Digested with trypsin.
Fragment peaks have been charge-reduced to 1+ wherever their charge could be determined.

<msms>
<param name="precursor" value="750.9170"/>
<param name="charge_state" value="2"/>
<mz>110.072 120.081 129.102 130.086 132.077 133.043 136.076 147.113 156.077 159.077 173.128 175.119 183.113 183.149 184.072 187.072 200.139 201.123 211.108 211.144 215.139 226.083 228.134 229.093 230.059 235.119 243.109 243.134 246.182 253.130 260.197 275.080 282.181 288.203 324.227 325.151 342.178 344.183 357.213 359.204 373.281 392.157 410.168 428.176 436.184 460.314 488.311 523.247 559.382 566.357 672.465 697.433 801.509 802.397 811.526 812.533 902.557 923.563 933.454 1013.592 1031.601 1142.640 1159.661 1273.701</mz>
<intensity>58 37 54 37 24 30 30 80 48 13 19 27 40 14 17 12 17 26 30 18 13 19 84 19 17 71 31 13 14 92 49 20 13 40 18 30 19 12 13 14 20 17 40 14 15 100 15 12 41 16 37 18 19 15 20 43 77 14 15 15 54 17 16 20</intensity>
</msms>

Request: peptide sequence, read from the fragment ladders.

Precursor at m/z 750.9170 and 2+, hence neutral mass 1499.819 Da.

y ions: C-terminus first, starting mass water plus a proton (19.018):
y1 147.113: +128.095 = K
y2 260.197: +113.084 = L/I
y3 373.281: +113.084 = L/I
y4 460.314: +87.033 = S
y5 559.382: +99.068 = V
y6 672.465: +113.083 = L/I
y7 801.509: +129.044 = E
y8 902.557: +101.048 = T
y9 1031.601: +129.044 = E
y10 1159.661: +128.060 = Q
y11 1273.701: +114.040 = N
Interval from the last y ion to the full peptide (MH+): 227.13 = perhaps A + R, or L/I + N, or Q + V (order unknown)

From a start of one proton (1.007), the b ions read from the N-terminal end:
b2 228.134: +227.127 = perhaps A + R, or L/I + N, or Q + V (order unknown)
b3 342.178: +114.044 = N

What the steps support is <gap 227.127>NQETELVSLLK; they leave the rest open. Each L may be isoleucine.

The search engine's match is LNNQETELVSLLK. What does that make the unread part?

227.127 Da is LN, whose residues add up to 227.127.
Peptide mass: 1499.820 Da (calculated).

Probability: 0.99
Fragment matches: y1-H2O = 129.102, y1-NH3 = 130.086, y1 = 147.113, internal-SL-CO = 173.128, internal-SL-H2O = 183.113, a2 = 200.139, internal-SL = 201.123, b2-NH3 = 211.108, internal-EL-CO = 215.139, b2 = 228.134, internal-NN = 229.093, internal-NQ = 243.109, internal-EL = 243.134, y2 = 260.197, b3-NH3 = 325.151, b3 = 342.178, internal-TEL = 344.183, y3 = 373.281, y4 = 460.314, y5 = 559.382, y6 = 672.465, y7 = 801.509, y8 = 902.557, y9-H2O = 1013.592, y9 = 1031.601, y10-NH3 = 1142.640, y10 = 1159.661, y11 = 1273.701